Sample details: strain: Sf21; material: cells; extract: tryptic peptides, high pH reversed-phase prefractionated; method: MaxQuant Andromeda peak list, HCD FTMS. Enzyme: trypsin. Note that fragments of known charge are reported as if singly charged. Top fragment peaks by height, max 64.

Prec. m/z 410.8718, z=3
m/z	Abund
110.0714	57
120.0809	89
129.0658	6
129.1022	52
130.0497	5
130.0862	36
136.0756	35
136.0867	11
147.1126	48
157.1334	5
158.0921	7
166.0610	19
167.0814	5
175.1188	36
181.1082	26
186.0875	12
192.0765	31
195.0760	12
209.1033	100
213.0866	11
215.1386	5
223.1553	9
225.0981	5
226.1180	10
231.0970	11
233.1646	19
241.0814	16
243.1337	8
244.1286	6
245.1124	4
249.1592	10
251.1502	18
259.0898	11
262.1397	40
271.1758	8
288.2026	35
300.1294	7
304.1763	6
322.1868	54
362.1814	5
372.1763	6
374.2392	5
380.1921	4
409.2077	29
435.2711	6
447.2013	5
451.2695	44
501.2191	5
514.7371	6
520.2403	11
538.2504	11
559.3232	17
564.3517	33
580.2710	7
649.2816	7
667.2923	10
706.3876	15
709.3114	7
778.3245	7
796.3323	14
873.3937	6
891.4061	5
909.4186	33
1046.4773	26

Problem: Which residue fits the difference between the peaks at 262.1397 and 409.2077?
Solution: The residue matching the gap of 147.0680 is phenylalanine (F), residue mass 147.0684.

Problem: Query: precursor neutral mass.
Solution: With 1.00728 as the proton mass, (m/z − 1.00728) × 3 = 1229.594 Da.

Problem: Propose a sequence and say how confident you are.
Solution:
* IAHLEEEFDK: secure, 99%

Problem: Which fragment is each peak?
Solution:
209.1033  internal-AH
120.0809  Imm-F
110.0714  Imm-H
322.1868  b3
129.1022  y1-18
147.1126  y1
262.1397  y2
130.0862  y1-17
909.4186  y7
409.2077  y3
1046.4773  y8
181.1082  internal-AH-28
251.1502  internal-HL
241.0814  internal-EE-18
796.3323  y6
538.2504  y4
520.2403  y4-18
231.0970  internal-EE-28
259.0898  internal-EE
667.2923  y5
223.1553  internal-HL-28
243.1337  internal-LE
649.2816  y5-18
778.3245  y6-18
304.1763  b3-18
514.7371  y8-18^2
244.1286  y2-18
435.2711  b4
372.1763  internal-LEE
891.4061  y7-18
501.2191  internal-LEEE
362.1814  internal-HLE-18
157.1334  a2
215.1386  internal-LE-28
245.1124  y2-17
380.1921  internal-HLE

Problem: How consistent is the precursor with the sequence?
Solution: The m/z should be 410.8715 in theory, so the error is +0.6 ppm.